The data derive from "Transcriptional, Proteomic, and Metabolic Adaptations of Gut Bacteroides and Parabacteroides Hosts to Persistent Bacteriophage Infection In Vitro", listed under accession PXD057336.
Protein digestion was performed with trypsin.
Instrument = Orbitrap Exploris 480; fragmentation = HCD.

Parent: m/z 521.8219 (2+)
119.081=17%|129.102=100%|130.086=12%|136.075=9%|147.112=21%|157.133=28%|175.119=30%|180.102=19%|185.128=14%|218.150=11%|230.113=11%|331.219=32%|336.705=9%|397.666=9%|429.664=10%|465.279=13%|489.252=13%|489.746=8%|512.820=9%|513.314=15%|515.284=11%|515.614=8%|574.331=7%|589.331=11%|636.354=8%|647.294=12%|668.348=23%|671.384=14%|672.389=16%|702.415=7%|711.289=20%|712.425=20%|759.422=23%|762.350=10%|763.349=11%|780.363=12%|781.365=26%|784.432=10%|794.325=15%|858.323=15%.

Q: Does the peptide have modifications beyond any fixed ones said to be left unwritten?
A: No, there is none to report.

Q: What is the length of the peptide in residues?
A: It has 8 residues.

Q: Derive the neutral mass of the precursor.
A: That works out to 1041.629 Da: (m/z − 1.00728) × 2.

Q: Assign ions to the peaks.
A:
ion	m/z
y1	175.119
y2	331.219
y7²⁺	465.279
b6	712.425
y6-NH3	784.432
precursor-H2O²⁺	512.820

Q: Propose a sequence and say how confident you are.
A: IKELIDRR 98%

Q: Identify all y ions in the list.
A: y1, y2 and y7.

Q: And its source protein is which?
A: Propionyl-CoA carboxylase beta chain (DW712_15605, A0A139KY64, Bacteroides intestinalis), residues 8 to 15 (other genes whose proteins hold it: 1).

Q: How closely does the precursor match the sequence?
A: Calculated m/z 521.8220 implies an error of -0.2 ppm.

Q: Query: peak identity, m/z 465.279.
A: The m/z 465.279 peak is y7²⁺, meaning the last 7 residues (KELIDRR), charge 2+.